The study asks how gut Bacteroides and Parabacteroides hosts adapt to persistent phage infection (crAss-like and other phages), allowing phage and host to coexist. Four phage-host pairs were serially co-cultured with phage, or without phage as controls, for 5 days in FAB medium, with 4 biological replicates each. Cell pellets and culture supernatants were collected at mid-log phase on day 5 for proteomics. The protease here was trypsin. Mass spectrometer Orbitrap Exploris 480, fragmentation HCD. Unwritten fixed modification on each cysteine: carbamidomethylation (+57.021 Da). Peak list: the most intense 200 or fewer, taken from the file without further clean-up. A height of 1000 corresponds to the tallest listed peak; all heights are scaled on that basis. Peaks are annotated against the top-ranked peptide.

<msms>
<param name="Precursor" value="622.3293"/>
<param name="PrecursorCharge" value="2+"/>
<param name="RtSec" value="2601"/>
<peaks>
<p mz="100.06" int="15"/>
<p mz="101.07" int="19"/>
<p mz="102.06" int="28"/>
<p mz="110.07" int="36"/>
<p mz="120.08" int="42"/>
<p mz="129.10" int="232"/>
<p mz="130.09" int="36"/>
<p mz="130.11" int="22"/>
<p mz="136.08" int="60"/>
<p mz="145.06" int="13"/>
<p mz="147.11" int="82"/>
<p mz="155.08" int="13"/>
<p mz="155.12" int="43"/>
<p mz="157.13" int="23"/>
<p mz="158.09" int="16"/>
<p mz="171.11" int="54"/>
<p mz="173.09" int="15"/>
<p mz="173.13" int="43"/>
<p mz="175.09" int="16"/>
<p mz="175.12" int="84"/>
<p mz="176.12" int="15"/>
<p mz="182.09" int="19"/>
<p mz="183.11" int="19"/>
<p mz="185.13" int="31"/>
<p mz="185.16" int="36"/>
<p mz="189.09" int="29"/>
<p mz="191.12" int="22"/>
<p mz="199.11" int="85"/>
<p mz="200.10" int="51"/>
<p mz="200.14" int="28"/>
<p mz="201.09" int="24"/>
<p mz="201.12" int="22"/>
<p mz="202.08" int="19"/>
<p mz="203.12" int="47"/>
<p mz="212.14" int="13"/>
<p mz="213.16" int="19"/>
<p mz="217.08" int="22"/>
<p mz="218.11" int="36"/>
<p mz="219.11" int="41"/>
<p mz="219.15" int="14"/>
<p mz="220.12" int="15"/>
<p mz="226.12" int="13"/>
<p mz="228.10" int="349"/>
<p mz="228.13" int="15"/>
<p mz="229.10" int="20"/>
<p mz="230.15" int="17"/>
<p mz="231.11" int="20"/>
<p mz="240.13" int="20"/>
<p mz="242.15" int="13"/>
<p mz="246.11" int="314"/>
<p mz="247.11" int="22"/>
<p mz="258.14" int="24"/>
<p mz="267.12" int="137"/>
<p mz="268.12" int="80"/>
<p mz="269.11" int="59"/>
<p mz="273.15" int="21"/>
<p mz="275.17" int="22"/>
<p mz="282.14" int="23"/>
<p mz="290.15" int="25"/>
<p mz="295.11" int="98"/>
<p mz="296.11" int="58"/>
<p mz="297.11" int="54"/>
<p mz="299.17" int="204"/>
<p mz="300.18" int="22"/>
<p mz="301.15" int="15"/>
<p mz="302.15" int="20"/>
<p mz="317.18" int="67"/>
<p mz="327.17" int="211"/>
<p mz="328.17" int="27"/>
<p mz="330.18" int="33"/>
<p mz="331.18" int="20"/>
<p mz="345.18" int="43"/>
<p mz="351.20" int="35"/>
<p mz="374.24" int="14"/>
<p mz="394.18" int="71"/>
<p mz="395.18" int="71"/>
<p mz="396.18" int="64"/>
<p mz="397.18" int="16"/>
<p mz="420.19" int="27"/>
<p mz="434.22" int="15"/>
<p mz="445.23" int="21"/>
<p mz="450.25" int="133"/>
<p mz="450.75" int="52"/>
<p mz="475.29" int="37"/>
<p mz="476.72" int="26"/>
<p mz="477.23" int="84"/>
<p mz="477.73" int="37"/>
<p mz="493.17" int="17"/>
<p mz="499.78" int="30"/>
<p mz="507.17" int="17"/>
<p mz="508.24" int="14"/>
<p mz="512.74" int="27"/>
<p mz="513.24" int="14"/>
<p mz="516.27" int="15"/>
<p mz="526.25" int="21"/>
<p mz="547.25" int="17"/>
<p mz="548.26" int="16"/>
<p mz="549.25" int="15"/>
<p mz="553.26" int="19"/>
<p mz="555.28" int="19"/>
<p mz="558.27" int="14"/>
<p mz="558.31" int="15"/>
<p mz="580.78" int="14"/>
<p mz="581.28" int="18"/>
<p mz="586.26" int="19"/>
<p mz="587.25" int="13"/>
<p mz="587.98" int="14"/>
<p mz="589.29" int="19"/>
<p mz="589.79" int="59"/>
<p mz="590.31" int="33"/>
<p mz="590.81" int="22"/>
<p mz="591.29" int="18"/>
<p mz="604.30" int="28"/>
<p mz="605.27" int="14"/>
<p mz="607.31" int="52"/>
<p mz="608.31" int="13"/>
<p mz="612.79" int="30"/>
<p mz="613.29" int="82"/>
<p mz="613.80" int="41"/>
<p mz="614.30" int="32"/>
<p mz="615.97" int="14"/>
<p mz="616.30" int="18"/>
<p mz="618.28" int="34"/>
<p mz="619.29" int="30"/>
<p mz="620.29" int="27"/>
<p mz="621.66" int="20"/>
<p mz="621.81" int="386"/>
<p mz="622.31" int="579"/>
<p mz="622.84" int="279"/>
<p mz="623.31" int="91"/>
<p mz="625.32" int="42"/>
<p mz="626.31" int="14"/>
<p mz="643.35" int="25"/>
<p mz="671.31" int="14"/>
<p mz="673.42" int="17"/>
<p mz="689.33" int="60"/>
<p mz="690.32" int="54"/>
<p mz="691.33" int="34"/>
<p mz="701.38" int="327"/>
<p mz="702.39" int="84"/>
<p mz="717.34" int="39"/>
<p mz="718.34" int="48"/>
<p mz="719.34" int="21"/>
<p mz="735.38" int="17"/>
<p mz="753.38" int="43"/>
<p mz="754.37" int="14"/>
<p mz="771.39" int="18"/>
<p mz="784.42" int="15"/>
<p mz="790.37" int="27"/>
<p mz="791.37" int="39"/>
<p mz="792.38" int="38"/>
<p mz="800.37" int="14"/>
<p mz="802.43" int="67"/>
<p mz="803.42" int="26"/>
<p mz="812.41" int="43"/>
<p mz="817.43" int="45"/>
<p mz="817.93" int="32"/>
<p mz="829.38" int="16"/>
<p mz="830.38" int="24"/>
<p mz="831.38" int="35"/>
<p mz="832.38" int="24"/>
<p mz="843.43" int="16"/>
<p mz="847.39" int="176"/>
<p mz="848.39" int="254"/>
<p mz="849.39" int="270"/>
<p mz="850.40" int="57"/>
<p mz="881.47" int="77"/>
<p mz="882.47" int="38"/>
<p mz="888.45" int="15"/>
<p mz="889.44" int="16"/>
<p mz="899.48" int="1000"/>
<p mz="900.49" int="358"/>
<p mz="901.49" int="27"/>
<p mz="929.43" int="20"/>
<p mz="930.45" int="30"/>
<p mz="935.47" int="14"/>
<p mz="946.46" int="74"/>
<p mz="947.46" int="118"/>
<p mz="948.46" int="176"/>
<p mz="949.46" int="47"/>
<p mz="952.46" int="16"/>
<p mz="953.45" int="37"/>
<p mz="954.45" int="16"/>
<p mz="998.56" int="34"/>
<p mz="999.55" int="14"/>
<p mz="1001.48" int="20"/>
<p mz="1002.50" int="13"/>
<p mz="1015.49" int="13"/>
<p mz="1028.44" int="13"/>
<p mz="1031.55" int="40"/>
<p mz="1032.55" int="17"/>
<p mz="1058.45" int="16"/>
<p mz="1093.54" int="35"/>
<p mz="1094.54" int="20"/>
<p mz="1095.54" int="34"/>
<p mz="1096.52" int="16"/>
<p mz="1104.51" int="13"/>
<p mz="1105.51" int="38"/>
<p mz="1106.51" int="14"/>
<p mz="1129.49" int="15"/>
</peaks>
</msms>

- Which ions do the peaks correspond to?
  y1 147.11
y2 275.17
y3 374.24
y4 475.29
y6 701.38
y6++ 351.20
y7 802.43
y8 899.48
y8++ 450.25
y9 998.56
y9++ 499.78
b2 145.06
b3 246.11
b4 345.18
y1-H2O 129.10
y1-NH3 130.09
y2-NH3 258.14
y7-H2O 784.42
y8-H2O 881.47
b3-H2O 228.10
b4-H2O 327.17
a3 218.11
a4 317.18
PTPET internal 526.25
PETVQ internal 555.28
PTPETV internal 625.32
imm Q 101.07
imm E 102.06
y1-H2O M+1 130.11
b3 M+1 247.11
b4-H2O M+1 328.17
y8++ M+1 450.75
y6 M+1 702.39
y8-H2O M+1 882.47
y8 M+1 900.49
y8 M+2 901.49

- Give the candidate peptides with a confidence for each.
  SGTVPTPETVQK
P(correct): 99%
Likely also present: M[+15.9949]FVGTAAQEDR, charge 2, m/z 620.78; its peaks: y1 175.12, y2 290.15, b2 295.11, b3 394.18, y4 547.25, y5 618.28, y7 790.37, y8 847.39, y9 946.46